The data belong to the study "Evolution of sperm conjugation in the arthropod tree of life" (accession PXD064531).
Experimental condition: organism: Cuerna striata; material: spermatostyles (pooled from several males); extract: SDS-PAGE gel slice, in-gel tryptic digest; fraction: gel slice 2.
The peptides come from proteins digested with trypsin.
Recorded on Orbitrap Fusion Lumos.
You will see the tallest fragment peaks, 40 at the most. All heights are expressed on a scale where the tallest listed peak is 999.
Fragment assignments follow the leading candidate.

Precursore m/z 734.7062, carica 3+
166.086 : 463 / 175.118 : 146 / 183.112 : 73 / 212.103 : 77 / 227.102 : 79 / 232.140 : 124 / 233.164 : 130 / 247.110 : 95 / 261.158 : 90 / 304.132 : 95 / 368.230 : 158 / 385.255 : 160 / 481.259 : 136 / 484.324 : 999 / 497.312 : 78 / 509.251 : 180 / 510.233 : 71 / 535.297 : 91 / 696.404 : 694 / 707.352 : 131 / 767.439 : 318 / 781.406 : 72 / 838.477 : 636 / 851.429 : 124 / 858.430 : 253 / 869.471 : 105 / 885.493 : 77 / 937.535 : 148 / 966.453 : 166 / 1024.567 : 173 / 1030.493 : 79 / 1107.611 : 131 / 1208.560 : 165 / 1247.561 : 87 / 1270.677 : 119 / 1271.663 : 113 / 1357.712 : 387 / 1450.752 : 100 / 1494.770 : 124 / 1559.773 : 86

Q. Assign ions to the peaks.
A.
- y1 +R, 175.12
- y3 +PL, 385.26
- y4 +V, 484.32
- y6 +PD, 696.40
- y7 +A, 767.44
- y8 +A, 838.48
- y9 +V, 937.54
- y10 +S, 1024.57
- b2 +VM(+15.99), 247.11
- b3 +G, 304.13
- b8, 781.41
- y3-NH3, 368.23
- y11-CH4SO, 1107.61
- y12-CH4SO, 1270.68
- y13-CH4SO, 1357.71
- y14-CH4SO, 1494.77
- b2-CH4SO, 183.11
- b12-H2O, 1247.56

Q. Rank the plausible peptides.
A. VM(+15.99)GAGIVHSYM(+15.99)SVAAPDVPLR [0.99]

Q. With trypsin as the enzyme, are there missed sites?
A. No, none.

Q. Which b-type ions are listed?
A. b2, b3 and b8.

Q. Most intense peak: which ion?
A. Ion: y4. m/z: 484.324. Corresponds to the last 4 residues (VPLR), charge 1+.

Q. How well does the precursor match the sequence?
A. We calculate m/z 734.7064, so the error is -0.2 ppm.